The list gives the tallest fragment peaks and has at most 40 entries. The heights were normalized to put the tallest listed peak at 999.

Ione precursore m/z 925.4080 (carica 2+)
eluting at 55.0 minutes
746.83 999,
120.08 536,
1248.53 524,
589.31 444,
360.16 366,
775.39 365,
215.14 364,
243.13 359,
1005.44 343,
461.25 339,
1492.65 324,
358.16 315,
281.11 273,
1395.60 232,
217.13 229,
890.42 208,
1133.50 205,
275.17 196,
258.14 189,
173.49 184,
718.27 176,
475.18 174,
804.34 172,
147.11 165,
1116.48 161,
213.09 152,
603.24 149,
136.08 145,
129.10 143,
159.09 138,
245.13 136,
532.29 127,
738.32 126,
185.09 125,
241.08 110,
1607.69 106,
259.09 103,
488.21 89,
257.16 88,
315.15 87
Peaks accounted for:
147.11: y1
275.17: y2
461.25: y3
532.29: y4
589.31: y5
775.39: y6
890.42: y7
1005.44: y8
1133.50: y9
1248.53: y10
1395.60: y11
1492.65: y12
746.83: y12²⁺
1607.69: y13
804.34: y13²⁺
243.13: b2
358.16: b3
129.10: y1-H2O
257.16: y2-H2O
258.14: y2-NH3
1116.48: y9-NH3
738.32: y12-NH3²⁺
215.14: a2
185.09: int DP-CO
213.09: int DP
217.13: int PF-CO
245.13: int PF
315.15: int WQ
360.16: int DPF
475.18: int DPFD
488.21: int PFDQ
603.24: int PFDQD
718.27: int PFDQDD
120.08: imm(F)
159.09: imm(W)
Leading candidate: IEDPFDQDDWGAWQK (confident)
Calculated monoisotopic mass: 1848.7955 Da; Cleavages seen: 13 of 14; Source protein: Alpha-enolase (ENO1, P06733); Protein positions: 292-306; Species: Homo sapiens; Neutral mass: 1848.801 Da

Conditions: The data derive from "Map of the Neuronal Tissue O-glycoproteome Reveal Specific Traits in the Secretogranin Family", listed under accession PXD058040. Organism of origin: Homo sapiens. Protease for the digest: trypsin. Note that the data were acquired on Orbitrap Fusion with HCD fragmentation.